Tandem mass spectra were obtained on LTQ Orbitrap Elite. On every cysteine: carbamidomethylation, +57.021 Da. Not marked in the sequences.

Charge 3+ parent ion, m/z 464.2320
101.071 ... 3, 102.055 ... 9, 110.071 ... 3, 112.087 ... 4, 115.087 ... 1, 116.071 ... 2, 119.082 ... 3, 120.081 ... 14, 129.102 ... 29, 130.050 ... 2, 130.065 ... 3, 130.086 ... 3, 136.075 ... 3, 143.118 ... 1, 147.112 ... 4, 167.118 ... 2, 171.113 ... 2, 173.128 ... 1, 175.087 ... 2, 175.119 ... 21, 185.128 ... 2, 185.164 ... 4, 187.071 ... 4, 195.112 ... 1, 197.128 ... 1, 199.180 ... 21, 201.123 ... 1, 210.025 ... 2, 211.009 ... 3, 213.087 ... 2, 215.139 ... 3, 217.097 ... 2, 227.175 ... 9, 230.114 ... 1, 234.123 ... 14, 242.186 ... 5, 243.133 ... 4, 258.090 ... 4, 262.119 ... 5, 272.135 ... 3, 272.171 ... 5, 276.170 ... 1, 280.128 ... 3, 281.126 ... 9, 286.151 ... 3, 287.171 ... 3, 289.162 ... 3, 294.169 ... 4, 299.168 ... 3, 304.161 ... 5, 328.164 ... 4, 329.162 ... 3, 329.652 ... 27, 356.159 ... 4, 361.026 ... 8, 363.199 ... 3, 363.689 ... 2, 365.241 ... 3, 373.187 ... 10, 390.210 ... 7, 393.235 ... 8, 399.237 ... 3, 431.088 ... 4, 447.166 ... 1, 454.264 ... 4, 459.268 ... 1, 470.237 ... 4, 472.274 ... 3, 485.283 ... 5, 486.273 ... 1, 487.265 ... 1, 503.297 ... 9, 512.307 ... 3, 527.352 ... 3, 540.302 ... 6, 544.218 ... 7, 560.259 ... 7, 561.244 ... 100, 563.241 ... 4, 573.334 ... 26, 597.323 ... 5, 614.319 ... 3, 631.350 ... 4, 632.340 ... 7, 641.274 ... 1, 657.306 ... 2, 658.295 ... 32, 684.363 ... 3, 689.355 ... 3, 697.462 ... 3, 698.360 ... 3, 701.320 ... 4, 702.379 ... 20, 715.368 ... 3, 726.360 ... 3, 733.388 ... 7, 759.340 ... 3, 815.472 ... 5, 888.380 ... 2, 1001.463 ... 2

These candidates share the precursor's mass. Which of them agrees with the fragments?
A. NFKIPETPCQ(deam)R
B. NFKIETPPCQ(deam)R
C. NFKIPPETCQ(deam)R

It's B: NFKIETPPCQ(deam)R. b and y ions with a match: 9 for A, 14 for B and 7 for C.

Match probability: 0.99
Peak assignments: y1 (175.12), y2 (304.16), y4 (561.24), y4^2 (281.13), y5 (658.30), y5^2 (329.65), y6 (759.34), y7 (888.38), y8 (1001.46), b2 (262.12), b3 (390.21), b4 (503.30), b5 (632.34), b6 (733.39), y2-18 (286.15), y3-17 (447.17), y4-17 (544.22), y5-17 (641.27), b3-17 (373.19), b4-18 (485.28), b4-17 (486.27), a2 (234.12), internal-PP-28 (167.12), internal-PP (195.11), internal-IE-28 (215.14), internal-KI (242.19), internal-IE (243.13), internal-PC (258.09), internal-FK (276.17), internal-KIET (472.27), Imm-E (102.06), Imm-R-17 (112.09), Imm-F (120.08)